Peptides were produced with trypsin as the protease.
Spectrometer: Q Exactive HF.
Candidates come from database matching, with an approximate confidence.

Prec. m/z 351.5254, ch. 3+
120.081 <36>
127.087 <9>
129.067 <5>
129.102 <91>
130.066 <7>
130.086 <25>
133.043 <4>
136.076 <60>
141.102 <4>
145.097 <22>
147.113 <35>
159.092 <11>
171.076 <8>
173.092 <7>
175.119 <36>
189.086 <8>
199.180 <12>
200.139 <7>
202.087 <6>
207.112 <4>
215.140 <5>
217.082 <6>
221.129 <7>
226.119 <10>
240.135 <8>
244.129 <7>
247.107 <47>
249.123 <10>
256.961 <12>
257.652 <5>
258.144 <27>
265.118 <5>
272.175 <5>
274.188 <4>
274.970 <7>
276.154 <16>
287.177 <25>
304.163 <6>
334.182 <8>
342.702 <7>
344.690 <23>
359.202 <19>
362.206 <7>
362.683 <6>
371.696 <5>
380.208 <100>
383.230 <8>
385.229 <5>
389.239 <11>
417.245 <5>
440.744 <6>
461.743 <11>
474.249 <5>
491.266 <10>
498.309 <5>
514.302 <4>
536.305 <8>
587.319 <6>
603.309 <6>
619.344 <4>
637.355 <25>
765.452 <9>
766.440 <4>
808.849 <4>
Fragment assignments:
b7-18^2	380.208
y1-18	129.102
immonium F	120.081
y1	147.113
y2-18	258.144
y5	637.355
y1-17	130.086
a2	145.097
y2	276.154
y3	389.239
y8^2	491.266
y6	765.452
y4	536.305
y6^2	383.230
internal TFI	362.206
b2	173.092
y2-17^2	130.066
y7^2	440.744
y5-18	619.344
Suggested sequence: ATDKTFIEK
Probability: 0.99
Mods: none; Molecular formula: C47H77N11O16; Theoretical neutral mass: 1051.5550 Da; Precursor mass error: -0.6 ppm; Explained intensity: 49%; Cleavages seen: 8 of 8; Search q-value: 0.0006; Stretches of unproven order: none